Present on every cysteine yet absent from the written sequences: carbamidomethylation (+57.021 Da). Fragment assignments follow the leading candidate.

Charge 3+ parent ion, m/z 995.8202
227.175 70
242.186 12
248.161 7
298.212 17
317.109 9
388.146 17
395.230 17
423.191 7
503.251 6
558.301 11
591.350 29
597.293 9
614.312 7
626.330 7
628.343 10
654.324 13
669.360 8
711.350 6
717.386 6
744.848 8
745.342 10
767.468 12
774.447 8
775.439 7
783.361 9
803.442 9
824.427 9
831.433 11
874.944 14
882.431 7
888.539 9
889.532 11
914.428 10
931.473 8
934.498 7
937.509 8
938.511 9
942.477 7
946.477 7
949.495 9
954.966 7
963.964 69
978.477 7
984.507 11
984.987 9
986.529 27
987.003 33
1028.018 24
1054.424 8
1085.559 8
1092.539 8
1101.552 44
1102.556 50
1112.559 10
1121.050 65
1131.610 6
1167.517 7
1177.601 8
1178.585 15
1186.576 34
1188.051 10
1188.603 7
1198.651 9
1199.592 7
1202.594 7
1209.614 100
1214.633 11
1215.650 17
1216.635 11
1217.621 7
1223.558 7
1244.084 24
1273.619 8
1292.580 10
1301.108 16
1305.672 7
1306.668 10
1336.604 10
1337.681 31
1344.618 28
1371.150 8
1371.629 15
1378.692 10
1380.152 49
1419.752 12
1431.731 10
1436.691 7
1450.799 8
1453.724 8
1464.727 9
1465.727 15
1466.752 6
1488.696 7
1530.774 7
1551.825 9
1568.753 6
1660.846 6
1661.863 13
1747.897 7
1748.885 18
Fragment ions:
248.161  y2
395.230  y3
591.350  y5
949.495  y8
1112.559  y9
1209.614  y10
669.360  y11++
1450.799  y12
1551.825  y13
984.507  y17++
1028.018  y18++
1092.539  y19++
1121.050  y20++
1186.576  y21++
1244.084  y22++
1301.108  y23++
1344.618  y24++
1380.152  y25++
1436.691  y26++
227.175  b2
298.212  b3
614.312  b6
831.433  y7-NH3
717.386  y12-NH3++
1292.580  y23-NH3++
1371.150  y25-H2O++
1371.629  y25-NH3++
597.293  b6-NH3
242.186  internal-LK
317.109  internal-SND
388.146  internal-ASND
First choice: ILASNDMGESSEEATLKPYTEQPVFTK [99%]
Modifications: none; Chemical formula: C130H205N31O47S; Calculated mass: 2984.4325 Da; Precursor mass error: +2.1 ppm; Explained intensity: 44%; Bonds covered: 19 of 26; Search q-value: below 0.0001; Neutral mass: 2984.439 Da; Order not shown by the fragments: S11-A14, T20-Q22, P23-V24, T26-K27

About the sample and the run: Derived from Nasonia vitripennis. Digestion enzyme: trypsin. The measurements were made on Q Exactive HF.